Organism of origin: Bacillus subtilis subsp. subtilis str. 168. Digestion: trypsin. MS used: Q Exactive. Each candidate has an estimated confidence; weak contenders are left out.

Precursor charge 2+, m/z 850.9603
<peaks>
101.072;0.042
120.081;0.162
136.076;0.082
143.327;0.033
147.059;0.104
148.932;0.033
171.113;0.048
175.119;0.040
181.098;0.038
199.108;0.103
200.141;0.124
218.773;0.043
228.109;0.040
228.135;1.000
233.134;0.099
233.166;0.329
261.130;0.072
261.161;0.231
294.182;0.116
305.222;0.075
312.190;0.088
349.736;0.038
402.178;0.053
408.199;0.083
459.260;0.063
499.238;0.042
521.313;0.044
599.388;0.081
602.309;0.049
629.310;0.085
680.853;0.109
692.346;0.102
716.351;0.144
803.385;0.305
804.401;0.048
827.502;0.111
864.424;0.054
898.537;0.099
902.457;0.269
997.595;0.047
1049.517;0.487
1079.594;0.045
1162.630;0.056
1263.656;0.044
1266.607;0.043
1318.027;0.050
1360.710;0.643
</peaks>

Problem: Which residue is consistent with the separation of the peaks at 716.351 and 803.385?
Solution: Gap of 87.034 observed, consistent with residue mass 87.032 for serine (S).

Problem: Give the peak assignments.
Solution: 175.12: y1, 602.31: y6, 716.35: y8, 803.39: y9, 902.46: y10, 1049.52: y11, 1263.66: y13, 1360.71: y14, 680.85: y14++, 228.14: b2, 898.54: b8, 521.31: b5-H2O, 200.14: a2, 171.11: int. PT-CO, 181.10: int. PT-H2O, 199.11: int. PT, 233.17: int. IF-CO, 261.16: int. IF, 294.18: int. IPT-H2O, 312.19: int. IPT, 459.26: int. PTIF, 120.08: F immonium

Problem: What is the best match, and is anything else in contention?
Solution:
* INIPTIFVSGGPMAAGR (prob. 99%)

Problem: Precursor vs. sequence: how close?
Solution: A theoretical m/z of 850.9613 puts the error at -1.1 ppm.